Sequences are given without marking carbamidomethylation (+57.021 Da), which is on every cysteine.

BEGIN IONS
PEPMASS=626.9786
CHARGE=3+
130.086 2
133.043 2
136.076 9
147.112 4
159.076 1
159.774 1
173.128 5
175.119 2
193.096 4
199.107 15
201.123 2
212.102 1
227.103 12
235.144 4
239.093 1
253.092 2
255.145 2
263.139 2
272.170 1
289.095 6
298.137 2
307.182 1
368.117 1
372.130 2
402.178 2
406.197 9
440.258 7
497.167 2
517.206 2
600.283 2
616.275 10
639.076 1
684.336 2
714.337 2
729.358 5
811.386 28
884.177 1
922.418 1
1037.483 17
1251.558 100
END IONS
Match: CQLDVLLPEPNCPAPR, near certain
Molecular formula: C80H131N23O25S2
Precursor mass error: +0.6 ppm
Matched intensity: 36%
Bonds covered: 12 of 15
Species: Homo sapiens
Order taken from the database: C1-Q2, P8-E9, P13-A14
Peak labels: {"y1 +R": 175.12, "y2 +P": 272.17, "y4 +PA": 440.26, "y5 +C": 600.28, "y6 +N": 714.34, "y7 +P": 811.39, "y7++": 406.20, "y9 +PE": 1037.48, "b2 +CQ": 289.10, "b3 +L": 402.18, "b4 +D": 517.21, "b5 +V": 616.28, "b6 +L": 729.36, "y2-NH3": 255.15, "y8-H2O": 922.42, "a1": 133.04, "int PNC": 372.13}

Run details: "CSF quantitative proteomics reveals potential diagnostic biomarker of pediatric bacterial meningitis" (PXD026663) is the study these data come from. Species of origin: Homo sapiens. The sample: material: cerebrospinal fluid. The proteins had been digested by trypsin. MS instrument: Q Exactive. The peak lists were processed by MaxQuant, which moves fragments of known charge to their 1+ m/z.